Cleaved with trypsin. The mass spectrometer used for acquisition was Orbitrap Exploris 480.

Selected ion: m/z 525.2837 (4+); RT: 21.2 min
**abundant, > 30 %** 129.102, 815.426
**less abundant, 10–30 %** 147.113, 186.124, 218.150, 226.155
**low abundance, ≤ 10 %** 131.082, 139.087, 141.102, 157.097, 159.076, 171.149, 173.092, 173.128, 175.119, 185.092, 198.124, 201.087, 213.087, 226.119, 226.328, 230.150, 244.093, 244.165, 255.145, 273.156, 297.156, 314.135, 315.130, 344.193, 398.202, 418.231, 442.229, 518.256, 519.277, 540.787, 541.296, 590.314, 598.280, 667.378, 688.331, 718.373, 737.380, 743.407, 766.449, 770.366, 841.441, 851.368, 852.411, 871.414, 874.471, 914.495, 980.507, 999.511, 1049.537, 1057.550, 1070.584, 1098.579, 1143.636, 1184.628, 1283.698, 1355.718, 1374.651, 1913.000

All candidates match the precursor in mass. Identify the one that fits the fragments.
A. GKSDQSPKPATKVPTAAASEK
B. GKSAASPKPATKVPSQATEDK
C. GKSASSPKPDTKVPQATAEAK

C. Totals of matched b and y ions: 4 for A, 5 for B and 18 for C.

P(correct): 0.99
Assigned peaks: 129.102 y1-H2O+, 147.113 y1+, 186.124 b2+, 218.150 y2+, 255.145 b3-H2O+, 273.156 b3+, 297.156 internal PQA, 314.135 internal PDT, 344.193 b4+, 398.202 internal PQAT, 418.231 y4+, 442.229 internal KPDT, 518.256 b6+, 519.277 y5+, 541.296 internal PDTKV, 590.314 y6+, 598.280 b7-NH3+, 667.378 internal PKPDTK, 718.373 y7+, 743.407 b8+, 815.426 y8+, 914.495 y9+, 1143.636 y11+, 1184.628 b12+, 1283.698 b13+, 1355.718 y13+, 1913.000 y19+